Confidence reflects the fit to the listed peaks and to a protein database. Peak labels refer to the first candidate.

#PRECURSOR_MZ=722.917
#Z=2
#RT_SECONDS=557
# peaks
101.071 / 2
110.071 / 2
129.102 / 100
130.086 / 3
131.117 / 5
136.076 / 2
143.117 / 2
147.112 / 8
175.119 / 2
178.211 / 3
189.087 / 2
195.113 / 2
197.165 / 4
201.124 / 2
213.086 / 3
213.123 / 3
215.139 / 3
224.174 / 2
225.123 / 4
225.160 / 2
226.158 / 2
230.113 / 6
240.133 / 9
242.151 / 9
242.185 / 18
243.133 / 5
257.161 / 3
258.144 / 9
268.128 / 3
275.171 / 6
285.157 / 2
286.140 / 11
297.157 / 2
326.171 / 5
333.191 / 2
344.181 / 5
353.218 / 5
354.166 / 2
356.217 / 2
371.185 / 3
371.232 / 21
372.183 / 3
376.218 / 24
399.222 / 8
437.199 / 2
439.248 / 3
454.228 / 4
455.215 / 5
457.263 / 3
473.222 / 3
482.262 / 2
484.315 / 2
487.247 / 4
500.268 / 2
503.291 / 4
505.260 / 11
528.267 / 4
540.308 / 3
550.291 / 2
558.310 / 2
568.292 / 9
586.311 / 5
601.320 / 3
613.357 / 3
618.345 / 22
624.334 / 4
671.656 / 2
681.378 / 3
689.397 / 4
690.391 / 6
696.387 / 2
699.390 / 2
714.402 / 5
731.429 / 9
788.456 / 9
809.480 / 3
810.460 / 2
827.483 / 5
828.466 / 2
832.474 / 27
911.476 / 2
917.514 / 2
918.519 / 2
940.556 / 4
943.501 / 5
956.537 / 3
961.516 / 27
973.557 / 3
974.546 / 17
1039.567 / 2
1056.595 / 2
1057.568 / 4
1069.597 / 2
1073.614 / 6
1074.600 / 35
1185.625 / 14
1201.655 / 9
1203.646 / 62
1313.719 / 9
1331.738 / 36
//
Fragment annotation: Q immonium (101.07), y1-18 (129.10), y1-17 (130.09), y1 (147.11), int(TI) (215.14), b2-18 (224.17), int(EL-18) (225.12), b2-17 (225.16), int(TQ) (230.11), b2 (242.19), int(EL) (243.13), y2-18 (257.16), y2-17 (258.14), y2 (275.17), int(LET-18) (326.17), int(LET) (344.18), b3-18 (353.22), int(ILE) (356.22), b3 (371.23), y3 (376.22), int(LETI) (457.26), int(ELET) (473.22), b4 (484.32), y4-18 (487.25), int(KELE) (500.27), y4 (505.26), y5-17 (601.32), b5 (613.36), y5 (618.35), b6-18 (696.39), b6 (714.40), y6 (731.43), b7-18 (809.48), b7-17 (810.46), b7 (827.48), y7 (832.47), y8-18 (943.50), y8 (961.52), y9-18 (1056.60), y9-17 (1057.57), y9 (1074.60), y10-18 (1185.63), y10 (1203.65), y11-18 (1313.72), y11 (1331.74)
Possible sequences:
#1 IKELETILETQK | 99%
Modifications: none; Monoisotopic mass: 1443.8185 Da; Share of listed intensity explained: 71%; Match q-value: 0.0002; Stretches of unproven order: none

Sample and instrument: Peptides were generated by digestion with trypsin. The peptides were measured on Orbitrap Fusion Lumos.